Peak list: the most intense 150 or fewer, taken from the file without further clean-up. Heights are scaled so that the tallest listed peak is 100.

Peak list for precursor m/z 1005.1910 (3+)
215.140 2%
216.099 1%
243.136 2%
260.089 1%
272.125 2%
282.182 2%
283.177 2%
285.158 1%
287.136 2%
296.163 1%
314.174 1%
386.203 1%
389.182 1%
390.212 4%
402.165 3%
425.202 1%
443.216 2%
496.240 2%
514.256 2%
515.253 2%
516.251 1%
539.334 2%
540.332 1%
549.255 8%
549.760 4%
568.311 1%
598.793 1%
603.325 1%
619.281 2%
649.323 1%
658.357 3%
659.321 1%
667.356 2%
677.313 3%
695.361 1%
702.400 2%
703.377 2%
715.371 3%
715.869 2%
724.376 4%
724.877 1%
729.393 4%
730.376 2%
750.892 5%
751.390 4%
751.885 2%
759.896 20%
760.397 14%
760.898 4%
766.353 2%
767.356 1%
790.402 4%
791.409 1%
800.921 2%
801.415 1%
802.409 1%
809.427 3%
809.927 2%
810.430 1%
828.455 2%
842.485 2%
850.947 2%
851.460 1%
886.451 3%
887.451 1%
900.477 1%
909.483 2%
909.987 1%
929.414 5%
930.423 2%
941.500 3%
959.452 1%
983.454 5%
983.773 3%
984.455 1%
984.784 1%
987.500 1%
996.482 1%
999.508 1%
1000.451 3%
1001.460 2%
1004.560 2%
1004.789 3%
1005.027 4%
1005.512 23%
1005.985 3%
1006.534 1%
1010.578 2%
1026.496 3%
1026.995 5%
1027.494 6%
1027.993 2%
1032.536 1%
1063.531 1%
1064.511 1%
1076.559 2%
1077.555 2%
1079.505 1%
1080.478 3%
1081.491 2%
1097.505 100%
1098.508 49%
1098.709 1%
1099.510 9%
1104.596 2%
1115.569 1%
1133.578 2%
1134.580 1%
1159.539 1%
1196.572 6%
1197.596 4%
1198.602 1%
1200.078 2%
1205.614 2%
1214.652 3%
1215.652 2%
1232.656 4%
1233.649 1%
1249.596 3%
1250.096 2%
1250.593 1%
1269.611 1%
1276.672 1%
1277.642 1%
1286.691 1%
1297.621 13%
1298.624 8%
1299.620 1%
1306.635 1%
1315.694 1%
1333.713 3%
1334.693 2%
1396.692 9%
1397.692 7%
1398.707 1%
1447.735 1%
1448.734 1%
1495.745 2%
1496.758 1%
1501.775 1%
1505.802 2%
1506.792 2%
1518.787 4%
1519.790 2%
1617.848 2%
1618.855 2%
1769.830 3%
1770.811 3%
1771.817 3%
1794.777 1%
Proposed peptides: {"EIAEAYLGK(cam)TVTNAVVTVPAYFNDSQR": "moderate"}
Fragment ions: 390.212 y3, 619.281 y5, 766.353 y6, 929.414 y7, 1000.451 y8, 1097.505 y9, 549.255 y9(2+), 1196.572 y10, 598.793 y10(2+), 1297.621 y11, 649.323 y11(2+), 1396.692 y12, 1495.745 y13, 243.136 b2, 314.174 b3, 443.216 b4, 514.256 b5, 677.313 b6, 790.402 b7, 1032.536 b9, 1133.578 b10, 1232.656 b11, 1333.713 b12, 667.356 b12(2+), 1447.735 b13, 724.376 b13(2+), 1518.787 b14, 759.896 b14(2+), 1617.848 b15, 809.427 b15(2+), 909.483 b17(2+), 1079.505 y9-18, 1080.478 y9-17, 1277.642 y23-17(2+), 296.163 b3-18, 425.202 b4-18, 496.240 b5-18, 1115.569 b10-18, 1214.652 b11-18, 1315.694 b12-18, 658.357 b12-18(2+), 715.371 b13-18(2+), 1501.775 b14-17, 750.892 b14-18(2+), 800.921 b15-17(2+), 900.477 b17-18(2+), 215.140 a2, 216.099 int(TN), 272.125 int(AEA), 285.158 int(NAV), 287.136 int(TNA), 386.203 int(VTNA), 549.760 y9(2+) 13C, 715.869 b13-18(2+) 13C, 724.877 b13(2+) 13C, 751.390 b14-18(2+) 13C, 751.885 b14-18(2+) 13C2, 760.397 b14(2+) 13C, 760.898 b14(2+) 13C2, 767.356 y6 13C, 791.409 b7 13C, 809.927 b15(2+) 13C, 810.430 b15(2+) 13C2, 909.987 b17(2+) 13C, 930.423 y7 13C, 1001.460 y8 13C, 1098.508 y9 13C, 1099.510 y9 13C2, 1134.580 b10 13C, 1215.652 b11-18 13C, 1233.649 b11 13C, 1298.624 y11 13C, 1299.620 y11 13C2, 1397.692 y12 13C, 1398.707 y12 13C2, 1448.734 b13 13C, 1496.758 y13 13C, 1519.790 b14 13C, 1618.855 b15 13C

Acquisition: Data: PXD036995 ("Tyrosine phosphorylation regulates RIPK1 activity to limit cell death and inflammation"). Origin (species): Homo sapiens. Experimental condition: strain: HEK293T; material: cells; genotype: overexpression of Flag-tagged human RIPK1; treatment: anti-Flag pull-down of Flag-RIPK1; extract: anti-Flag immunoprecipitate, in-gel tryptic digest. Protease: trypsin. Run on Orbitrap Fusion, fragmented with HCD.